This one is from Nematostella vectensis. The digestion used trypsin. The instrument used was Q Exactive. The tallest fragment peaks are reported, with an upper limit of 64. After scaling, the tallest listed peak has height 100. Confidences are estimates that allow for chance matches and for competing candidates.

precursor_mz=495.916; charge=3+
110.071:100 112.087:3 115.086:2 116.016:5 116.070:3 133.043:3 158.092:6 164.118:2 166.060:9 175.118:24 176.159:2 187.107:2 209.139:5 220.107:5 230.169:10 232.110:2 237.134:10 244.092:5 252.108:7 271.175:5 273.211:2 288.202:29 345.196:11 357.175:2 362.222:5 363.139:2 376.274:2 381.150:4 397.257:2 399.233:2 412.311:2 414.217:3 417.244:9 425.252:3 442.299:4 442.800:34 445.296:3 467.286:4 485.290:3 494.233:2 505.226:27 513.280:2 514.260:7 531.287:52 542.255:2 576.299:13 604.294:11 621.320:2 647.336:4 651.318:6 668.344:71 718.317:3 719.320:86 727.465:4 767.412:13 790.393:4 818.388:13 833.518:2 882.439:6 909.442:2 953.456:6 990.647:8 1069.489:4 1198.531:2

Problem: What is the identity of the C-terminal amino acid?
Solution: Arginine, written R.

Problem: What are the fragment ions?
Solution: y1 +R 175.118, y2 +L 288.202, y3 +E 417.244, y4 +N 531.287, y5 +H 668.344, y6 +V 767.412, y7 +D 882.439, b1 +[TMT6plex]-D 345.196, b2 +C[Carbamidomethyl] 505.226, b3 +V 604.294, b4 +D 719.320, b5 +V 818.388, b7 +HN 1069.489, b8 +E 1198.531, y1-NH3 158.092, y2-NH3 271.175, y3-H2O 399.233, y4-H2O 513.280, y4-NH3 514.260, y5-NH3 651.318, a3 576.299, a5 790.393, int VH-CO 209.139, int VH 237.134, int NE 244.092, int HN 252.108, int NEL 357.175, int HNE-H2O 363.139, int HNE 381.150, int HNEL 494.233, Imm-H 110.071, Imm-R-NH3 112.087, Imm-C(cam) 133.043, intact tag 230.169

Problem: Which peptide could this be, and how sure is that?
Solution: [TMT6plex]-DC[Carbamidomethyl]VDVHNELR (confidence 99%)

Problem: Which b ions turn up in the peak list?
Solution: b1, b2, b3, b4, b5, b7 and b8.

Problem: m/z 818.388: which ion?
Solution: Assignment for m/z 818.388: b5, i.e. the first 5 residues (DCVDV), charge 1+.